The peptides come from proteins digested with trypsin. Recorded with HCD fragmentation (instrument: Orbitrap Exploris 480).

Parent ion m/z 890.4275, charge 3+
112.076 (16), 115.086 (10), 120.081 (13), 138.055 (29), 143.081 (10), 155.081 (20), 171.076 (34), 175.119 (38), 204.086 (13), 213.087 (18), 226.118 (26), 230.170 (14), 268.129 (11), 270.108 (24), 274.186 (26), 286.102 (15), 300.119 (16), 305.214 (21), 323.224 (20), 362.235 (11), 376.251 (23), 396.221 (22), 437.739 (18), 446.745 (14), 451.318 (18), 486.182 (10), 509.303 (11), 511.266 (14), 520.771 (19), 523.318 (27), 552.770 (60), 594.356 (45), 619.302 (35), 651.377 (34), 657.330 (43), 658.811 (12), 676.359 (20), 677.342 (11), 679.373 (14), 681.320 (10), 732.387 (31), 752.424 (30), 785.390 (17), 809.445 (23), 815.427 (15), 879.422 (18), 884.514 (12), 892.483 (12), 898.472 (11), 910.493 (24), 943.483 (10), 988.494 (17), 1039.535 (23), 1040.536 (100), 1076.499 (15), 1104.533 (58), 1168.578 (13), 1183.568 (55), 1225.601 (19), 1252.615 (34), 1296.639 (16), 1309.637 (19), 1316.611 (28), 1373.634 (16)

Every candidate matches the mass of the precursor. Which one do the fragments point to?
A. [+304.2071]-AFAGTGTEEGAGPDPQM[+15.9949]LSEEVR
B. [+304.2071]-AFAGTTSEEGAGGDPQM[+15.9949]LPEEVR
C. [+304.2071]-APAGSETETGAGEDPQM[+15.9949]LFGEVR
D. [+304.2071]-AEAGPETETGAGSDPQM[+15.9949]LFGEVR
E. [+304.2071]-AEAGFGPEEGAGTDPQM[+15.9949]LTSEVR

Answer: A
Compare the matched b and y ions: 21 for A, 7 for B, 3 for C, 3 for D and 3 for E.

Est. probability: 99%
Labelled peaks: y1 175.119 | y2 274.186 | y5 619.302 | y6 732.387 | y7 879.422 | y9 1104.533 | y9++ 552.770 | y11 1316.611 | y11++ 658.811 | y12 1373.634 | b1 376.251 | b2 523.318 | b3 594.356 | b4 651.377 | b5 752.424 | b6 809.445 | b7 910.493 | b8 1039.535 | b9 1168.578 | b10 1225.601 | b11 1296.639 | y7-CH4SO 815.427 | y8-CH4SO 943.483 | y9-CH4SO 1040.536 | y9-CH4SO++ 520.771 | y11-CH4SO 1252.615 | y12-CH4SO 1309.637 | b7-H2O 892.483 | internal-GP 155.081 | internal-PD 213.087 | internal-PQ 226.118 | internal-GPD 270.108 | immonium F 120.081 | cleaved tag 305.214